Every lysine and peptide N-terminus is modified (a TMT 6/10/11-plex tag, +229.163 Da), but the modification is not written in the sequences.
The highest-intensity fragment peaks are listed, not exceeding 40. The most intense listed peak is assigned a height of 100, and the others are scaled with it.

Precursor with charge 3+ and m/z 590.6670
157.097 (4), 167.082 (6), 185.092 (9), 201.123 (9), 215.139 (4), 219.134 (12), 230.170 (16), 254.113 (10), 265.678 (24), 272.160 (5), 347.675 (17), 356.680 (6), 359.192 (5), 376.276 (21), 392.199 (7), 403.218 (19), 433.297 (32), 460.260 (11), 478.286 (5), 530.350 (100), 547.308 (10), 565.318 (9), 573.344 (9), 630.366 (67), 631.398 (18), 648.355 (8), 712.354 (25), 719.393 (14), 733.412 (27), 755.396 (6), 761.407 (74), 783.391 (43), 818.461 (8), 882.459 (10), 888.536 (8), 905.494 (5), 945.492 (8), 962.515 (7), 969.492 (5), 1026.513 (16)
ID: FTSM(ox)AVSGLTPGK
Estimated probability: 99%
Mods: oxidation on M4; Molecular formula: C73[13C]8H134N16[15N]2O23S; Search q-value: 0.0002; Protein's organism: Drosophila melanogaster; Neutral mass: 1768.979 Da
Peak assignments:
int. LT: 215.139
intact tag: 230.170
y3^2: 265.678
int. GLT: 272.160
int. SGLT: 359.192
y1: 376.276
y2: 433.297
b2: 478.286
y3: 530.350
b3-H2O: 547.308
b3: 565.318
y4: 631.398
b4-CH4SO: 648.355
b4: 712.354
b5-CH4SO: 719.393
a5: 755.396
b5: 783.391
b6-CH4SO: 818.461
b6: 882.459
y7: 888.536
b7-CH4SO: 905.494
b8-CH4SO: 962.515
b7: 969.492
b8: 1026.513

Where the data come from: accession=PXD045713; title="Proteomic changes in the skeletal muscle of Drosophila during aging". Species: Drosophila melanogaster. Sample conditions: run type: fraction series; strain: w1118; material: thorax (skeletal muscle), male; mixed conditions: age 1 week and 8 weeks; fraction: 14. Enzyme used for proteolysis: trypsin. MS instrument: Orbitrap Fusion | fragmentation: HCD.